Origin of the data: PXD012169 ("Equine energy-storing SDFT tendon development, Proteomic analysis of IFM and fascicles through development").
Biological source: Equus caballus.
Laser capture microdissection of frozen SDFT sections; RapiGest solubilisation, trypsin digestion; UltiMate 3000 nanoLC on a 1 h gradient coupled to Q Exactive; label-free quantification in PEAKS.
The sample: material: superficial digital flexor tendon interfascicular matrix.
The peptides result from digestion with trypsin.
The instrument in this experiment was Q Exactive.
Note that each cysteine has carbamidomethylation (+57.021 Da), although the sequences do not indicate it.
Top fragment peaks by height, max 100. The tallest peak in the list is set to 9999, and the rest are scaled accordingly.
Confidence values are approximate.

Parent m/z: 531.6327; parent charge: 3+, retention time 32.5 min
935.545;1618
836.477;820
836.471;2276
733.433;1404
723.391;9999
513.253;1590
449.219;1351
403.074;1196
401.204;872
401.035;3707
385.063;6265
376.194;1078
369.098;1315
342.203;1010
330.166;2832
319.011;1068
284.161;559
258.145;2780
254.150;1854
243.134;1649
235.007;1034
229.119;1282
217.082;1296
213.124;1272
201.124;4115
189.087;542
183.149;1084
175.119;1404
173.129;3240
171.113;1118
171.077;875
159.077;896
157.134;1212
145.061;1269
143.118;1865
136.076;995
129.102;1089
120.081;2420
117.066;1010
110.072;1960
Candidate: SGLASLEVLPLHNSR
Confidence in the match: 0.99
Molecular formula: C69H117N21O22; Explained intensity: 39%; Bond coverage: 8 of 14; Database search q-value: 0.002; Observed mass: 1591.876 Da; Residues the ladder does not order: S1-G2, A4-E7, P10-L11, N13-S14
Identified fragments: 175.119: y1 +R; 376.194: y3 +NS; 513.253: y4 +H; 723.391: y6 +PL; 836.471: y7 +L; 935.545: y8 +V; 145.061: b2 +SG; 258.145: b3 +L; 117.066: a2; 330.166: int. SLE; 342.203: int. LEV; 401.204: int. ASLE; 110.072: immonium H